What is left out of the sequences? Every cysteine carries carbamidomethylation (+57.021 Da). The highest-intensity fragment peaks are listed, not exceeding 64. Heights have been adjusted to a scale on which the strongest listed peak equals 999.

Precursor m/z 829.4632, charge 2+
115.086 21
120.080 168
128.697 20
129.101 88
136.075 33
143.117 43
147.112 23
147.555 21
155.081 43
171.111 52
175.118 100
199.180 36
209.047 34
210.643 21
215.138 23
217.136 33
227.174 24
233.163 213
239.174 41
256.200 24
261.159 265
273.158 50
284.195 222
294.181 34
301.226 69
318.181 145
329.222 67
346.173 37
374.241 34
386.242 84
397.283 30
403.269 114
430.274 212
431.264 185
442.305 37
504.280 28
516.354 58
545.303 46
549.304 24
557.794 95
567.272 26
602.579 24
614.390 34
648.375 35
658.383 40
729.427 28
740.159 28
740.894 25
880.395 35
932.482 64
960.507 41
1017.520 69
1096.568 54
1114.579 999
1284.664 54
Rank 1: LFLGIPGGSSALDIAAR - confident
Mods: none; Intensity explained: 71%; Backbone bonds with an ion: 11 of 16; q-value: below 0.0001; Species: Nitrospira moscoviensis; Observed mass: 1656.912 Da
Annotated peaks:
175.12 → y1+
430.27 → y4+
545.30 → y5+
658.38 → y6+
729.43 → y7+
960.51 → y10+
1017.52 → y11+
1114.58 → y12+
557.79 → y12++
261.16 → b2+
374.24 → b3+
431.26 → b4+
1096.57 → y12-H2O+
233.16 → a2+
403.27 → a4+
143.12 → int(LG-CO)
155.08 → int(PG)
171.11 → int(LG)
284.20 → int(LGI)
318.18 → int(FLG)
120.08 → imm F

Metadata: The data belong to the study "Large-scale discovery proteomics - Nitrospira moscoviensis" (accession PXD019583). The sample comes from Nitrospira moscoviensis. Recorded for this sample: run type: fraction series; strain: M-1; genome: NZ_CP011801.1; material: cells; medium: NOB mineral salts medium with nitrite; setting: membrane bioreactor, steady state; extract: soluble protein fraction, high pH reversed-phase fractionated; fraction: high pH fraction 8. Protease: trypsin. Measurements were performed with Q Exactive as the instrument.